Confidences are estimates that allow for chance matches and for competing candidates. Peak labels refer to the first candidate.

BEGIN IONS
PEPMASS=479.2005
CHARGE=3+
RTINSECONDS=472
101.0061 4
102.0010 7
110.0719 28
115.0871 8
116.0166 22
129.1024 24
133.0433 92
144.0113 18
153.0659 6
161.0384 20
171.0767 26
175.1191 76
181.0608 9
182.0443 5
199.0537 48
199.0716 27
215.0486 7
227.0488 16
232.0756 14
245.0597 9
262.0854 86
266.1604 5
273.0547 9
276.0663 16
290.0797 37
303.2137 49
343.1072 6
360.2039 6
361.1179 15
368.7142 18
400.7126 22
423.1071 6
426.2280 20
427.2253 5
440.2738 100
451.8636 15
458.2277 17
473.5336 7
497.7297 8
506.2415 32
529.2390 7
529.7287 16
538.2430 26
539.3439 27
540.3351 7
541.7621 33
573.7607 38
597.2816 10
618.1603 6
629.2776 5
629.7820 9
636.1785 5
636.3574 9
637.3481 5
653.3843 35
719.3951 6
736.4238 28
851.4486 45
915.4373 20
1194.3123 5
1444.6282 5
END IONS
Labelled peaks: y1 = 175.12, y2 = 303.21, y3 = 440.27, y4 = 539.34, y5 = 653.38, y6²⁺ = 400.71, y7²⁺ = 458.23, y8²⁺ = 538.24, y9²⁺ = 573.76, b2 = 290.08, b3 = 361.12, b5 = 636.18, y5-NH3 = 636.36, y6-CH4SO = 736.42, y6-CH4SO²⁺ = 368.71, y7-CH4SO = 851.45, y7-CH4SO²⁺ = 426.23, y8-CH4SO²⁺ = 506.24, y8-H2O²⁺ = 529.24, y8-NH3²⁺ = 529.73, y9-CH4SO²⁺ = 541.76, y10-H2O²⁺ = 629.28, b3-H2O = 343.11, b5-H2O = 618.16, a1 = 133.04, a2 = 262.09, int. AC[+57.0215] = 232.08, int. HK = 266.16, int. C[+57.0215]D = 276.07, Imm-H = 110.07
Ranking: {"C[+57.0215]EAC[+57.0215]DM[+15.9949]NVHKR": "confident, 99%"}
Chemical formula: C54H90N20O20S3 | Precursor mass error: -0.4 ppm | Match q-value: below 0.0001 | From protein: protein kinase C (MEDL_52738, A0A8S3U3G8) | Position in protein: 47-57

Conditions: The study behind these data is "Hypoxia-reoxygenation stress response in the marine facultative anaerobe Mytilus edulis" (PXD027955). The biological material was derived from Mytilus edulis. Sample details: material: digestive gland mitochondria; extract: phosphoprotein enrichment; treatment: hypoxia-reoxygenation (10 min anoxia, 15 min reoxygenation). Digestion of the proteins employed trypsin. The spectra were recorded on Q Exactive.